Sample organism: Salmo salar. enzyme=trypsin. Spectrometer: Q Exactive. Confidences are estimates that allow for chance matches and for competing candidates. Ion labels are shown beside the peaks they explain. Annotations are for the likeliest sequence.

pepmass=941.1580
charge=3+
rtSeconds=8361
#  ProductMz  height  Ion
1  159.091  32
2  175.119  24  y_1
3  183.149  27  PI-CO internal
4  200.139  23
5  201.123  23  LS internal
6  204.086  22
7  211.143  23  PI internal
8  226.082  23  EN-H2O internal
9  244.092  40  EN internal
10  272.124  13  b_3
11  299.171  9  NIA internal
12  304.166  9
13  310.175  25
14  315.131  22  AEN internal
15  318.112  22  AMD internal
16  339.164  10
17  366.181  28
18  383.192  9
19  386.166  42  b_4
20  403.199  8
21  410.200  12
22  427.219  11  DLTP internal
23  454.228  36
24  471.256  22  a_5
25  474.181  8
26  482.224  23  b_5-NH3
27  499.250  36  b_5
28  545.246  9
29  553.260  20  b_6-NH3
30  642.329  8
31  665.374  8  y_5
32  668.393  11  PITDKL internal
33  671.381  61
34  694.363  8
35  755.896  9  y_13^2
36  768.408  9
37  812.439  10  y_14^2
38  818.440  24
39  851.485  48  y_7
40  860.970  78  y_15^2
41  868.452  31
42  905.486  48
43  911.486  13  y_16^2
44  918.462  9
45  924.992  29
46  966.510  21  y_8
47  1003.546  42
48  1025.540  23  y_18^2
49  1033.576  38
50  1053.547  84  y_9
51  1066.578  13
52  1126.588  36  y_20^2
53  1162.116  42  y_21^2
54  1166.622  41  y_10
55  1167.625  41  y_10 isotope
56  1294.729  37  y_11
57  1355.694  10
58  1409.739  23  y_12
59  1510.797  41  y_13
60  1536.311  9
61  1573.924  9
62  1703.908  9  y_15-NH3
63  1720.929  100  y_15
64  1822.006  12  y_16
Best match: AAENIAAMDLTPITDKLSDSVMFVLR (prob. 0.99)
Mods: none | Molecular formula: C123H205N31O40S2 | Precursor error: +4.3 ppm | Explained intensity: 65% | Source protein: Apolipoprotein B-100 (LOC106571178, A0A1S3M854) | Precursor neutral mass: 2820.452 Da | Order taken from the database: A1-E3, A7-M8, D9-L10, S20-V21, M22-L25